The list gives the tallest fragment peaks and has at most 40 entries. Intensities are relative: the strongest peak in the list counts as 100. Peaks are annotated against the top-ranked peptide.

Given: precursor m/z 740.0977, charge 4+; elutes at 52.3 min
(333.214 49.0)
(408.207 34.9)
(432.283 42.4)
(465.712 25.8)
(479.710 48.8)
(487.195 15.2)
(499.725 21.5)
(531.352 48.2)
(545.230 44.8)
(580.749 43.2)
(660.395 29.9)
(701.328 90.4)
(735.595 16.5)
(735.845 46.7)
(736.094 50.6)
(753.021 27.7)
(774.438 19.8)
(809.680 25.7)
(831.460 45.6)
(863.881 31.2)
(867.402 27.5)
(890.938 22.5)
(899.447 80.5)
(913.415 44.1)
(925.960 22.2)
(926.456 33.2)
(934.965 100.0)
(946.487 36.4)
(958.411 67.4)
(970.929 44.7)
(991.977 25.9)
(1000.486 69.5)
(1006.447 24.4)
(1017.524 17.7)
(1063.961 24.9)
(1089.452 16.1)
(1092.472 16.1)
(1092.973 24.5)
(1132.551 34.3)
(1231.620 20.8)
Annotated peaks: 333.214 y3, 432.283 y4, 531.352 y5, 660.395 y6, 774.438 y7, 831.460 y8, 946.487 y9, 1017.524 y10, 1132.551 y11, 1231.620 y12, 899.447 y17++, 934.965 y18++, 1000.486 y19++, 753.021 y21+++, 701.328 b6, 958.411 b8, 479.710 b8++, 1089.452 b9, 545.230 b9++, 580.749 b10++, 863.881 b15++, 913.415 b16++, 970.929 b17++, 1006.447 b18++, 1063.961 b19++, 1092.472 b20++, 809.680 b22+++, 890.938 y17-NH3++, 925.960 y18-H2O++, 926.456 y18-NH3++, 991.977 y19-NH3++, 735.595 precursor-H2O++++, 735.845 precursor-NH3++++, 487.195 internal HSFD, 736.094 precursor-NH3++++ 13C, 1092.973 b20++ 13C
Potential peptides:
1. TIHSFDPC(cam)MAC(cam)AVHVVDADGNEVVSVK: confident, 99%
PTMs: carbamidomethylation on C8 and carbamidomethylation on C11
Elemental formula: C125H197N35O42S3
Calculated mass: 2956.3517 Da
Error: +3.4 ppm
Explained intensity: 93%
Backbone bonds with an ion: 14 of 26
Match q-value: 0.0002
Protein: Hydrogenase-2 large chain (hybC, P0ACE1)

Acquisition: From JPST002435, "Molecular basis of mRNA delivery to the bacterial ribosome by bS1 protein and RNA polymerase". The sample was obtained from Escherichia coli. Proteolytic enzyme: trypsin. MS2 spectra: HCD, acquired on Orbitrap Fusion Lumos.